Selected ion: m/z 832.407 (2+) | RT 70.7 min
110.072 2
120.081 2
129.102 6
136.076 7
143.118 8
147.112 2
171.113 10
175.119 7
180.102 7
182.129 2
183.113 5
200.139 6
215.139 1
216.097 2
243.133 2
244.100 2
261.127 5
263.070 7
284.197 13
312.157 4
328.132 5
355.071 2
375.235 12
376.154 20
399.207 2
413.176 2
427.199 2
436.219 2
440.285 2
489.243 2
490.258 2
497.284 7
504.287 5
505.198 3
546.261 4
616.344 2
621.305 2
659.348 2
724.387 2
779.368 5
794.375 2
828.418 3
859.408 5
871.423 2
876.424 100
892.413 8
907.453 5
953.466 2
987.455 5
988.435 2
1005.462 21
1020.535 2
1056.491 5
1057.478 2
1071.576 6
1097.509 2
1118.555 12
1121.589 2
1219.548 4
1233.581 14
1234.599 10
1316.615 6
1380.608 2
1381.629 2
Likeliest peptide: AVLM(ox)DLEPGTMDSIR
Confidence: confident
Modified residues: oxidation on M4; Calculated mass: 1662.7957 Da; Backbone bonds with an ion: 11 of 14; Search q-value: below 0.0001; Observed mass: 1662.799 Da
Annotation: {"876.424": "y(8)", "1005.462": "y(9)", "376.154": "internal LM(ox)D", "1233.581": "y(11)", "284.197": "b(3)", "1118.555": "y(10)", "375.235": "y(3)", "171.113": "b(2)", "143.118": "a(2)", "263.070": "internal M(ox)D", "175.119": "y(1)", "1316.615": "y(12)-CH4SO", "779.368": "y(7)", "987.455": "y(9)-H2O", "261.127": "internal LM(ox)", "859.408": "y(8)-NH3", "546.261": "b(5)", "505.198": "internal M(ox)DLE", "621.305": "y(5)", "724.387": "b(7)-CH4SO", "659.348": "b(6)", "490.258": "y(4)", "243.133": "internal LE", "1380.608": "y(12)", "988.435": "y(9)-NH3", "215.139": "internal LE-CO"}
Another precursor seems to contribute: TNNTLTIIDSGVGMTK, 2+, precursor 832.93. Ions: y(1) 147.112, b(2) 216.097, y(4) 436.219, y(8) 794.375, y(9) 907.453, y(10) 1020.535, y(11) 1121.589

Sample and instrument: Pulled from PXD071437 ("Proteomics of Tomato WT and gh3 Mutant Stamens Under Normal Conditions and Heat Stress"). The sample material stems from Solanum lycopersicum. Proteomes of tomato Micro-Tom wild type and gh3 mutant stamens are compared. Stamens from 10 mm buds were sampled under normal conditions and after 5 days of heat stress. The design tests genotype and heat effects. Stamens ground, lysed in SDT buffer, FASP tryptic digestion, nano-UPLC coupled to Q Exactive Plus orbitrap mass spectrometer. The sample: strain: Micro-Tom; material: stamens from 10 mm floral buds. The proteins underwent trypsin digestion.